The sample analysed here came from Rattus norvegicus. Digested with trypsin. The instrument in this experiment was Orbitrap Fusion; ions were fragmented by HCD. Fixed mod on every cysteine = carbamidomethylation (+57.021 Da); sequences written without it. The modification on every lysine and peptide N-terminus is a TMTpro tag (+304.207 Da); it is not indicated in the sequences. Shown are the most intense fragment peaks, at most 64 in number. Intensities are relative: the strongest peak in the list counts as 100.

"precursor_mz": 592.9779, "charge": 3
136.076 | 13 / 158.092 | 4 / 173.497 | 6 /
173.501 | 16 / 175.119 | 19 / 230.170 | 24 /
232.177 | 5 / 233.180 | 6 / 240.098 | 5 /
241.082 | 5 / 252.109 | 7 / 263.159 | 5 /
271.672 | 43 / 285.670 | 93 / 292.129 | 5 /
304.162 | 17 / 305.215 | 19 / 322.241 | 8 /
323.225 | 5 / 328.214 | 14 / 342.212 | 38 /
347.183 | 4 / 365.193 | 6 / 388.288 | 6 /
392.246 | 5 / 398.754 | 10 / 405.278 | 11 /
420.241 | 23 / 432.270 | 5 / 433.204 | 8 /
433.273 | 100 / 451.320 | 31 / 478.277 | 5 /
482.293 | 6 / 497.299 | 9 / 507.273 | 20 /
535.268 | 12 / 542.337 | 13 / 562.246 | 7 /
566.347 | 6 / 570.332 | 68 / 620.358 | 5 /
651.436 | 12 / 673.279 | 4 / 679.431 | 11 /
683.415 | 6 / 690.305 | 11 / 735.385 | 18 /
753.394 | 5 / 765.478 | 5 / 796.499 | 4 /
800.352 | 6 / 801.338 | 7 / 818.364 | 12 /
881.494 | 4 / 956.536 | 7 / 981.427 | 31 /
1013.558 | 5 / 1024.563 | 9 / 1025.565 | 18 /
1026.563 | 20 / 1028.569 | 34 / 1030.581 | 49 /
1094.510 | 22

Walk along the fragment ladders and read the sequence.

For precursor m/z 592.9779 and charge 3+: neutral mass 1775.912 Da.

y ladder, read from the C-terminal end, beginning with water plus a proton (19.018):
y1 175.119: +156.101 = R
y2 304.162: +129.043 = E
y3 433.204: +129.042 = E
y4 562.246: +129.042 = E
y5 690.305: +128.059 = Q
y6 818.364: +128.059 = Q
y7 981.427: +163.063 = Y
y8 1094.510: +113.083 = L/I
Remaining mass between the last y ion and MH+: 682.41 = an open gap

Starting from a proton (1.007), the b series reads from the N-terminus:
b1 433.273: +432.266 = Q with the terminal +304.21
b2 570.332: +137.059 = H
b3 683.415: +113.083 = L/I
b4 796.499: +113.084 = L/I

The match is the peptide QHLLYQQEEER. Its calculated mass is 1775.913 Da. These steps cannot tell L from I.

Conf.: confident, 99%
Fragment annotation: 433.273 is b(1) | 285.670 is b(2)^2+ | 570.332 is b(2) | 342.212 is b(3)^2+ | 981.427 is y(7) | 1094.510 is y(8) | 175.119 is y(1) | 305.215 is intact tag | 304.162 is y(2) | 542.337 is a(2) | 136.076 is immonium Y | 818.364 is y(6) | 405.278 is a(1) | 690.305 is y(5) | 398.754 is b(4)^2+ | 433.204 is y(3) | 562.246 is y(4) | 801.338 is y(6)-NH3 | 683.415 is b(3) | 800.352 is y(6)-H2O | 292.129 is int. YQ | 158.092 is y(1)-NH3 | 673.279 is y(5)-NH3 | 796.499 is b(4)